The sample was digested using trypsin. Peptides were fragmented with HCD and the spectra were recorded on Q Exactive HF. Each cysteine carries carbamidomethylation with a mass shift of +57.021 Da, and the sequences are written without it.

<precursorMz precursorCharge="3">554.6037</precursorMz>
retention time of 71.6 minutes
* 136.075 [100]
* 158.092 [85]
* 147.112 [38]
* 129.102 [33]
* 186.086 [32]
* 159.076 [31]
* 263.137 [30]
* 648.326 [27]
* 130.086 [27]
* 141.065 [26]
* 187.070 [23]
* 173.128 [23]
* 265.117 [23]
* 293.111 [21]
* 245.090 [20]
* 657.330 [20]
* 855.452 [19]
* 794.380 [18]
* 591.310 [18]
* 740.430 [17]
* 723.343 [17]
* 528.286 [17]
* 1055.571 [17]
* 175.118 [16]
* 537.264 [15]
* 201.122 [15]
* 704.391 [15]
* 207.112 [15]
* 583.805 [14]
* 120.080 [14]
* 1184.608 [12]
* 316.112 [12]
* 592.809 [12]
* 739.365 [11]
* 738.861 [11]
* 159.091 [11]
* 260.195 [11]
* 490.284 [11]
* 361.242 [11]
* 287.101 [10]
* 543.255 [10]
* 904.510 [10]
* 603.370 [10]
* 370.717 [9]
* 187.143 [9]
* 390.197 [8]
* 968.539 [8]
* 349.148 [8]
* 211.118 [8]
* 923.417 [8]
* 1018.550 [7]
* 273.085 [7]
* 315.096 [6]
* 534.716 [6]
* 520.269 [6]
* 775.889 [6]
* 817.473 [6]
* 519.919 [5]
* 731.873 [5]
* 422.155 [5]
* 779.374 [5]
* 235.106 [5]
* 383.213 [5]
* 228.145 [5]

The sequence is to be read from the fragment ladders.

Precursor (3+) at m/z 554.6037: neutral mass 1660.789 Da.

Series: y; read from: C-terminus; start: water plus a proton (19.018):
y1 147.112: +128.094 = K
y2 260.195: +113.083 = L/I
y3 361.242: +101.047 = T
y4 490.284: +129.042 = E
y5 603.370: +113.086 = L/I
y6 740.430: +137.060 = H
y7 855.452: +115.022 = D
y8 968.539: +113.087 = L/I
y9 1055.571: +87.032 = S
y10 1184.608: +129.037 = E
Step from the last y ion to MH+: 477.19 = an unassigned stretch

In the b series, reading runs from the N-terminus and begins at a proton (1.007):
b2 186.086: +185.079 = a gap that could be A + N, or G + Q
b3 349.148: +163.062 = Y

Joining the ladders at b 349.148 and y 1184.608: 129.05 = E

Putting the steps together: [gap 185.079]YEESLDHLETLK. This is not a full sequence. Each L may be isoleucine.

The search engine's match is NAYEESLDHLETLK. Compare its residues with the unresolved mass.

185.079 Da is NA, whose residues add up to 185.080.
Peptide mass: 1660.794 Da (calculated).

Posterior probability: 0.99
Peak labels:
imm Y: 136.075
a2: 158.092
y1: 147.112
y1-H2O: 129.102
b2: 186.086
y11-H2O++: 648.326
y1-NH3: 130.086
YE-CO internal: 265.117
YE internal: 293.111
y11++: 657.330
y7: 855.452
y6: 740.430
y9++: 528.286
y9: 1055.571
AY-CO internal: 207.112
y10-H2O++: 583.805
y10: 1184.608
y10++: 592.809
y12++ M+1: 739.365
y12++: 738.861
y2: 260.195
y4: 490.284
y3: 361.242
y5: 603.370
y6++: 370.717
y8: 968.539
b3: 349.148
YEE internal: 422.155
AY internal: 235.106
Looks chimeric with: LSTDDLNSLIAHAHR (3+, m/z 554.95): y1 175.118, b2 201.122, y3 383.213, y4 520.269, y5 591.310, y6 704.391, y7 817.473, y8 904.510, y9 1018.550